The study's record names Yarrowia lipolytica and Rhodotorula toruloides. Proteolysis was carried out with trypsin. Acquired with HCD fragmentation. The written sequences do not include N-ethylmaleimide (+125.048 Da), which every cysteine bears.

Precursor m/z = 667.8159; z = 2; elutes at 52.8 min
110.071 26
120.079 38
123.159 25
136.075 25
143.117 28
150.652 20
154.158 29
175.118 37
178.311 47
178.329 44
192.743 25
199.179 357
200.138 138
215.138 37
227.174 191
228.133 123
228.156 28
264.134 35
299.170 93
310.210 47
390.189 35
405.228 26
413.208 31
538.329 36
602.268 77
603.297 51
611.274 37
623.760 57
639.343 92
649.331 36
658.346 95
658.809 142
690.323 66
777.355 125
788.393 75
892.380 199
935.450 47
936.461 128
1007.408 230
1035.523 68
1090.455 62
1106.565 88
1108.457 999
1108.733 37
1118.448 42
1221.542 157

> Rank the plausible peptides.
1. ILTDDSSSLCR: confident, 99%

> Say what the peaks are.
  175.118 y1
  199.179 a2
  215.138 LT internal
  227.174 b2
  310.210 b3-H2O
  602.268 y10-H2O²⁺
  603.297 y4
  611.274 y10²⁺
  658.809 prec-H2O²⁺
  690.323 y5
  777.355 y6
  892.380 y7
  1007.408 y8
  1090.455 y9-H2O
  1108.457 y9
  1221.542 y10